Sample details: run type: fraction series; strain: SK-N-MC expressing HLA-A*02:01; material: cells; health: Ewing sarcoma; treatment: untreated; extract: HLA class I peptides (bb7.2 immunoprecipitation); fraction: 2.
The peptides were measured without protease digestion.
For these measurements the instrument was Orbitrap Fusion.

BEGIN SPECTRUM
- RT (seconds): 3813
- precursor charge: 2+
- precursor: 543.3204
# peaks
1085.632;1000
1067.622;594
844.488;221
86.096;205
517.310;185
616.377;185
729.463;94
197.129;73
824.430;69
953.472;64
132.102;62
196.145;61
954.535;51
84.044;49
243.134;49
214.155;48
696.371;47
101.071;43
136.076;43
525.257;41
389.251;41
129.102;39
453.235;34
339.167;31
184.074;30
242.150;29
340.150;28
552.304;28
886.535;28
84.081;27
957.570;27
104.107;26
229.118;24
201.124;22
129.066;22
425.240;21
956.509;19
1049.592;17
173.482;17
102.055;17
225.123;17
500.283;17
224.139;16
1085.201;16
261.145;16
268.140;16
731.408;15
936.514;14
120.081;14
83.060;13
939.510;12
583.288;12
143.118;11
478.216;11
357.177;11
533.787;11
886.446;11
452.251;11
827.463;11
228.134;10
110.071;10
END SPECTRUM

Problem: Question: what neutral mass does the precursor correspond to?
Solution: Mass (neutral) 1084.626 Da, computed as (m/z − 1.00728) × 2.

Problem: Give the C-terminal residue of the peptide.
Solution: That is leucine or isoleucine (L/I).

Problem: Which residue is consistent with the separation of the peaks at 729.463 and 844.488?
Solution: The residue matching the gap of 115.025 is aspartate (D), residue mass 115.027.

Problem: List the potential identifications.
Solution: {"QLDLVQRTL": "99%"}

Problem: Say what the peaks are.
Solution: precursor = 1085.632 | y7 = 844.488 | imm(L/I) = 86.096 | y4 = 517.310 | y5 = 616.377 | y6 = 729.463 | y1 = 132.102 | b8 = 954.535 | imm(Q-NH3) = 84.044 | a2 = 214.155 | a1 = 101.071 | y3 = 389.251 | b4-NH3 = 453.235 | b3-H2O = 339.167 | b2 = 242.150 | b3-NH3 = 340.150 | b5-NH3 = 552.304 | y8 = 957.570 | b2-NH3 = 225.123 | y4-NH3 = 500.283 | b2-H2O = 224.139 | b3 = 357.177 | b4-H2O = 452.251 | y7-NH3 = 827.463
Probable co-eluting peptide: GAYKYIQEL, 2+, precursor 542.79. Ions: b2 = 129.066 | y2 = 261.145 | b5 = 583.288 | b6 = 696.371 | b7 = 824.430 | b8 = 953.472 | y7 = 956.509